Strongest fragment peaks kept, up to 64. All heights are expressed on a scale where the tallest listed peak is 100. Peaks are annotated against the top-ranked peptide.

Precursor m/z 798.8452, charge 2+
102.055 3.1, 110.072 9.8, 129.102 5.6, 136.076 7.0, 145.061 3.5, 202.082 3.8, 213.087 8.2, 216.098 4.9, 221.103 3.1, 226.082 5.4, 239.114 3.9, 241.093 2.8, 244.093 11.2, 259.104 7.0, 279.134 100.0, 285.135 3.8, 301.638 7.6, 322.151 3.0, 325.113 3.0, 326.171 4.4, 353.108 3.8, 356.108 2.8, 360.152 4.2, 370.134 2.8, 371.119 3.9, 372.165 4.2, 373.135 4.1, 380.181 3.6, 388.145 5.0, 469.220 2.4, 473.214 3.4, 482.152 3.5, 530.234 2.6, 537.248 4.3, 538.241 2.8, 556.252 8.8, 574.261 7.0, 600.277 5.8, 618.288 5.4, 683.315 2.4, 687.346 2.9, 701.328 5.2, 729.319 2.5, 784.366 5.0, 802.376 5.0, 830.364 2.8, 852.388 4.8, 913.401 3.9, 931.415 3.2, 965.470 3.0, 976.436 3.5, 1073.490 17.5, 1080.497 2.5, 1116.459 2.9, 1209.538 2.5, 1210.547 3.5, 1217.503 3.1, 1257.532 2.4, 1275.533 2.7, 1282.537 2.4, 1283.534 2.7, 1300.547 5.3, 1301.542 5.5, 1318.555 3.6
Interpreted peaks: 279.134: y2, 380.181: y3, 618.288: y5, 852.388: y7, 965.470: y8, 1080.497: y9, 1209.538: y10, 145.061: b2, 259.104: b3, 388.145: b4, 1116.459: b10, 1217.503: b11, 1318.555: b12, 600.277: y5-H2O, 241.093: b3-H2O, 370.134: b4-H2O, 371.119: b4-NH3, 1300.547: b12-H2O, 360.152: a4, 202.082: int. SN, 216.098: int. NE-CO, 221.103: int. HT-H2O, 226.082: int. NE-H2O, 239.114: int. HT, 244.093: int. NE, 285.135: int. FH, 372.165: int. SFH, 373.135: int. NEE, 473.214: int. SFHT, 102.055: E immonium, 110.072: H immonium, 136.076: Y immonium, 1210.547: y10 13C, 1301.542: b12-H2O 13C
Likeliest peptide: GSNEEDLSFHTTPY (prob. 99%)
Mods: none
Chemical formula: C69H97N17O27
Monoisotopic mass: 1595.6740 Da
Cleavages seen: 10 of 13
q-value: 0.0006
Stretches of unproven order: G1-S2, S8-F9, P13-Y14

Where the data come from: Biological source: Xenopus laevis. Sample conditions: material: calvaria bone (frontoparietal); time: stage NF60 (metamorphic tadpole). Protein digestion was performed with trypsin. Spectra were recorded on Q Exactive HF-X using HCD fragmentation.